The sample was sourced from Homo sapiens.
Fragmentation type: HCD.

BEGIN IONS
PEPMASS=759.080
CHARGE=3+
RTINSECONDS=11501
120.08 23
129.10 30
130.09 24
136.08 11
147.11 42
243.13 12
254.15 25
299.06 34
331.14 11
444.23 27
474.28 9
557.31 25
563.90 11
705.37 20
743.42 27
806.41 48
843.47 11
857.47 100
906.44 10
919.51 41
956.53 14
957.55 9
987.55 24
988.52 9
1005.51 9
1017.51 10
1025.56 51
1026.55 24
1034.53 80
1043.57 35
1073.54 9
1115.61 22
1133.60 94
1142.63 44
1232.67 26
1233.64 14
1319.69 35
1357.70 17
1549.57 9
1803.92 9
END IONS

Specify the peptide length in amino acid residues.
The peptide has 20 residues.

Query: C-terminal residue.
K = lysine.

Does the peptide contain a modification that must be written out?
Yes: carbamidomethylation on C16.

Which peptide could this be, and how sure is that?
AFRVPTANVSVVDLTC[+57.0215]RLEK
ID confidence: 0.99
Other contenders: -

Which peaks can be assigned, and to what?
147.11 y1; 705.37 y5; 806.41 y6; 919.51 y7; 1034.53 y8; 1133.60 y9; 1232.67 y10; 1319.69 y11; 474.28 b4; 743.42 b7; 857.47 b8; 956.53 b9; 1043.57 b10; 1142.63 b11; 129.10 y1-18; 130.09 y1-17; 1017.51 y8-17; 1025.56 b10-18; 1026.55 b10-17; 243.13 int(LE); 120.08 immonium F